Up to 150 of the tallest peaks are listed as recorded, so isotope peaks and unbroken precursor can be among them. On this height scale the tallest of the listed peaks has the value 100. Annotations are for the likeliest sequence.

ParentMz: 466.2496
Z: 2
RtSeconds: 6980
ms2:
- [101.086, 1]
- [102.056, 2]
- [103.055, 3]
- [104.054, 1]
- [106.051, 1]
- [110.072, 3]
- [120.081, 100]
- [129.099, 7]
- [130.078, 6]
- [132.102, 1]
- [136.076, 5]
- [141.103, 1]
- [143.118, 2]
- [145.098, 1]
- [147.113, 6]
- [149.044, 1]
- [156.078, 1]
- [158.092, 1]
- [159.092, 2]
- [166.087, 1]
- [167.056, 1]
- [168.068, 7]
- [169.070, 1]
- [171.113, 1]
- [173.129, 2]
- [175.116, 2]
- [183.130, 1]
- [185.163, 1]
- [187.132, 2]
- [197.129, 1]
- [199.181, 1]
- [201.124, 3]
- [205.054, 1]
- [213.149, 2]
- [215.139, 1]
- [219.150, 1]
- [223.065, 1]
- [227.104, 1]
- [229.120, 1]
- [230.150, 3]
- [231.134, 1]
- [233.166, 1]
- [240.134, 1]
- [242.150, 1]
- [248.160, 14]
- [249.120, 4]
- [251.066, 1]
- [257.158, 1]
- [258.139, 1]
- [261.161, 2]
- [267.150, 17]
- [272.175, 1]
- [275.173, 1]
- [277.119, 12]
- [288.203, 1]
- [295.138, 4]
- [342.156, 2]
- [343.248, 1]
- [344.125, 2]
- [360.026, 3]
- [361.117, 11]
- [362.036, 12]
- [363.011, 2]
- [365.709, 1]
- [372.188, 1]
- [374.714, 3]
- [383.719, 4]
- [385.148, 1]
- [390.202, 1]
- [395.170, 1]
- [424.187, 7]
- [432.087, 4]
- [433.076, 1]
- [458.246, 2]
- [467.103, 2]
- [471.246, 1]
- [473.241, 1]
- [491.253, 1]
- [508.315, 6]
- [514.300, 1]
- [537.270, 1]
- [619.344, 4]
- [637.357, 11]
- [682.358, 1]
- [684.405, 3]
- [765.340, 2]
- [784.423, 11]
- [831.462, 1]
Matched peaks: y1 147.113, y2 248.160, y4 508.315, y5 637.357, y6 784.423, b3 424.187, y2-H2O 230.150, y2-NH3 231.134, y5-H2O 619.344, a2 267.150, internal LT-H2O 197.129, internal LT 215.139, internal FL-CO 233.166, internal FL 261.161, internal FE 277.119, internal EFL 390.202, internal EFLT 491.253, internal FEFL 537.270, imm(E) 102.056, imm(F) 120.081
Best hit: FFEFLTK (98%)
Modified residues: none
Chemical formula: C48H66N8O11
Theoretical neutral mass: 930.4851 Da
Precursor error: -0.5 ppm
Explained intensity: 59%
Bond coverage: 5 of 6
Precursor neutral mass: 930.485 Da

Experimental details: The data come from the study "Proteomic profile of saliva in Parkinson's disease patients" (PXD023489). The sample analysed here came from Homo sapiens. Sample conditions: material: saliva. The proteins were cleaved with trypsin. Spectra from Q Exactive.